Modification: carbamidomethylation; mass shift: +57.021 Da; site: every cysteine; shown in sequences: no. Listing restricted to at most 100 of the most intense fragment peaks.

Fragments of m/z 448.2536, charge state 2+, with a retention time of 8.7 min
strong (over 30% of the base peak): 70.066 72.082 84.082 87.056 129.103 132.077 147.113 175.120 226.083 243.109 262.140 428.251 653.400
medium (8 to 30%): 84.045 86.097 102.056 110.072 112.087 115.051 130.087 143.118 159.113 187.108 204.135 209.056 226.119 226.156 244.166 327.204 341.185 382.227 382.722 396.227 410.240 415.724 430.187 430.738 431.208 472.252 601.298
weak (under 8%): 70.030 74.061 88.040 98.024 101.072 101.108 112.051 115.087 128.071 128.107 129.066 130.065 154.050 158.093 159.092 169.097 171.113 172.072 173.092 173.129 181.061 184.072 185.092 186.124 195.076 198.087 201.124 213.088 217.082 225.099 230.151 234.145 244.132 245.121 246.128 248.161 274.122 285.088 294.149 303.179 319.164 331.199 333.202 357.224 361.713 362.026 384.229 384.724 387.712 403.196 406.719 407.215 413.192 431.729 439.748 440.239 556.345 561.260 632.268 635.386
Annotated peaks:
ion	m/z
y1 +K	147.113
y2 +P	244.166
y3 +S	331.199
y4 +P	428.251
y5 +K	556.345
y6 +P	653.400
y6^2+	327.204
b2 +NQ	243.109
y1-H2O	129.103
y1-NH3	130.087
y2-H2O	226.156
y4-H2O	410.240
y6-H2O	635.386
y7-H2O^2+	382.227
y7-NH3^2+	382.722
b2-H2O	225.099
b2-NH3	226.083
b4-NH3^2+	226.119
a1	87.056
Imm-P	70.066
Imm-Q-NH3	84.045
Imm-K-NH3	84.082
Imm-Q	101.072
Imm-K	101.108
Sequence: NQPKPSPK
Confidence in the match: confident
PTMs: none | Calculated mass: 894.4923 Da | Explained intensity: 46% | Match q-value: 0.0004

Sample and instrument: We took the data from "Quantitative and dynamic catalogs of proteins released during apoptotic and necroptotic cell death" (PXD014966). The biological material was derived from Homo sapiens. Experimental condition: time: 1 h; method: label-free. Proteins were cut into peptides with trypsin. Precursor fragmentation: HCD.